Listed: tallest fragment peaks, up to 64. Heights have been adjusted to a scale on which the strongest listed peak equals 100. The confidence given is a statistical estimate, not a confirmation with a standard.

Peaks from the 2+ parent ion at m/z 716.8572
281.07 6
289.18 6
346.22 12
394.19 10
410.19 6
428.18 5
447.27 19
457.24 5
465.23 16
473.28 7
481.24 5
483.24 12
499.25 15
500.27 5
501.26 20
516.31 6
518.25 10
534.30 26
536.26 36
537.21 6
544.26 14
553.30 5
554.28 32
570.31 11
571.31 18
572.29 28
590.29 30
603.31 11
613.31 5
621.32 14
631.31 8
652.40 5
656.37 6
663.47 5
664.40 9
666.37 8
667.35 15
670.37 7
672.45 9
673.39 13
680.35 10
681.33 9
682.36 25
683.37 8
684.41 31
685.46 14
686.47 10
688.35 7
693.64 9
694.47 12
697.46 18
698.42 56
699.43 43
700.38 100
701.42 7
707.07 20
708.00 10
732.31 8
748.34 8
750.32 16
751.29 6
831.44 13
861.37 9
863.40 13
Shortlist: {"AAAENMIPTSTGAAK": "good"}
Error: -2.0 ppm
Cleavages seen: 6 of 14
Observed mass: 1431.700 Da
Residues whose order the peaks leave open: A1-N5, M6-I7, P8-T9, A13-K15
Explained peaks: 289.18 (y3) | 346.22 (y4) | 447.27 (y5) | 457.24 (b5) | 516.31 (y6-H2O) | 534.30 (y6) | 570.31 (b6-H2O) | 571.31 (b6-NH3) | 732.31 (y8)

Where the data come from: The study profiles the proteome of Salmonella enterica serovar Typhimurium cells infected with the giant phage SPN3US. It compares them with an uninfected culture at 20 minutes post infection. Each sample's gel lane was cut into six slices that were analysed separately. Proteins were cut into peptides with trypsin. The peptides were measured on LTQ Orbitrap Velos. Low-resolution MS/MS; allow 0.5 m/z on fragment masses.